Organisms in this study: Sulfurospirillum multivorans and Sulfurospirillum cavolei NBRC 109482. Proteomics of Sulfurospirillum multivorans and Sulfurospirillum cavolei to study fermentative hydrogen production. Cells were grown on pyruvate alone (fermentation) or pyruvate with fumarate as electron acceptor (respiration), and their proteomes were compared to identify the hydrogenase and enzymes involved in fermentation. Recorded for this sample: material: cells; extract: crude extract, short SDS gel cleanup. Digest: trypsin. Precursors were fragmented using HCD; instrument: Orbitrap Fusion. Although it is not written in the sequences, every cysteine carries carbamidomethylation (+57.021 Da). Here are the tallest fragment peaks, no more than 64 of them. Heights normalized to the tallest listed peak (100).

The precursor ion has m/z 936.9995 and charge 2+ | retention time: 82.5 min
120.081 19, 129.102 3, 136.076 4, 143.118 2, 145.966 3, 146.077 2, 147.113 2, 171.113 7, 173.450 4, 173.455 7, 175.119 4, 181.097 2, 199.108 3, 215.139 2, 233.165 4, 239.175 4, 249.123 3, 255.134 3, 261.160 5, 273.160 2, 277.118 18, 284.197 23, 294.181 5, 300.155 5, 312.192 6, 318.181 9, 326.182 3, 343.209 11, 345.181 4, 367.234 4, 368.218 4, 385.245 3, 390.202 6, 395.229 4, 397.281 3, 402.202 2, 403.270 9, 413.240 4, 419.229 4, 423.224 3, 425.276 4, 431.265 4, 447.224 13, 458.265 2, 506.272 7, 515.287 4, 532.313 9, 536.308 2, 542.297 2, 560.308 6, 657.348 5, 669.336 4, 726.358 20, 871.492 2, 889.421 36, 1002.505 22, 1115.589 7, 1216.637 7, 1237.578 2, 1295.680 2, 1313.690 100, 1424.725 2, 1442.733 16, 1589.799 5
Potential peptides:
1. LGLFEPTLIYGYYPAR [confident, 99%]
Molecular formula: C92H133N19O23 | Precursor mass error: +1.2 ppm | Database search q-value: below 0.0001 | Protein: Methionine synthase (SMUL_2129, A0AA86APA2) | Location: 947-962 | Stretches of unproven order: L1-G2, P14-A15
Interpreted peaks: 120.081 = F immonium; 136.076 = Y immonium; 143.118 = a2; 171.113 = b2; 175.119 = y1; 181.097 = int PT-H2O; 199.108 = int PT; 215.139 = int TL; 233.165 = int LF-CO; 249.123 = int FE-CO; 261.160 = int LF; 277.118 = int FE; 284.197 = b3; 294.181 = int PTL-H2O; 312.192 = int PTL; 318.181 = int GLF; 326.182 = y3-NH3; 343.209 = y3; 390.202 = int LFE; 403.270 = a4; 425.276 = int PTLI; 431.265 = b4; 447.224 = int GLFE; 506.272 = y4; 532.313 = a5; 542.297 = b5-H2O; 560.308 = b5; 669.336 = y5; 726.358 = y6; 871.492 = b8; 889.421 = y7; 1002.505 = y8; 1115.589 = y9; 1216.637 = y10; 1295.680 = y11-H2O; 1313.690 = y11; 1424.725 = y12-H2O; 1442.733 = y12; 1589.799 = y13